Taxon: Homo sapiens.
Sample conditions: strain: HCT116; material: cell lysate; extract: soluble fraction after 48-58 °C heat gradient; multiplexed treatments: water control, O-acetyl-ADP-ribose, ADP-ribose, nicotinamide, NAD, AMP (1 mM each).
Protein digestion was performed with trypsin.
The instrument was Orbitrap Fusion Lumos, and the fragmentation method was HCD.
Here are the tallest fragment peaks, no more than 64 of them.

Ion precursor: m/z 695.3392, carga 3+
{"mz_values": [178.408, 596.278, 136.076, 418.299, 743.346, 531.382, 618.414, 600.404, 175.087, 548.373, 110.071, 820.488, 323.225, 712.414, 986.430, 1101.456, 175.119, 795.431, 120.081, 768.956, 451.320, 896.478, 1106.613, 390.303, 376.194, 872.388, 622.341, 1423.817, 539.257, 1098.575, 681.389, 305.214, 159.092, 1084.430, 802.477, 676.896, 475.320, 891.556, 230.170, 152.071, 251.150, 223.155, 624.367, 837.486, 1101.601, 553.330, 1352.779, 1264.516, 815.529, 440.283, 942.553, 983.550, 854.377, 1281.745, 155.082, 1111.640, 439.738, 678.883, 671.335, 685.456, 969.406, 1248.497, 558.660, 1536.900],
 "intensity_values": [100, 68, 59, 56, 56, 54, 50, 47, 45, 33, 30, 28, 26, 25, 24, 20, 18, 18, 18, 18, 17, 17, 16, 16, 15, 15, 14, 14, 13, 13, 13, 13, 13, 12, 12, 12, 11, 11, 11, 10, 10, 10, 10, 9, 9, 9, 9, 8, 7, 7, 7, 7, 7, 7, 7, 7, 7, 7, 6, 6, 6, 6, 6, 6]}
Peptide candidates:
1. (tmtpro)-LISW(ox)YDNEFGYSNR	90%
Formula: C89[13C]7H135N21[15N]2O29
Error: -0.7 ppm
Intensity explained: 52%
Bonds covered: 12 of 13
Species: Homo sapiens
Precursor neutral mass: 2082.996 Da
Order not shown by the fragments: S12-N13
Peaks accounted for: 120.08 -> imm F; 136.08 -> imm Y; 159.09 -> imm W; 175.12 -> y(1); 305.21 -> whole tag; 376.19 -> y(3); 390.30 -> a(1); 418.30 -> b(1); 531.38 -> b(2); 539.26 -> y(4); 596.28 -> y(5); 600.40 -> b(3)-H2O; 618.41 -> b(3); 743.35 -> y(6); 802.48 -> b(4)-H2O; 820.49 -> b(4); 854.38 -> y(7)-H2O; 872.39 -> y(7); 969.41 -> y(8)-NH3; 983.55 -> b(5); 986.43 -> y(8); 1084.43 -> y(9)-NH3; 1098.58 -> b(6); 1101.46 -> y(9); 1264.52 -> y(10)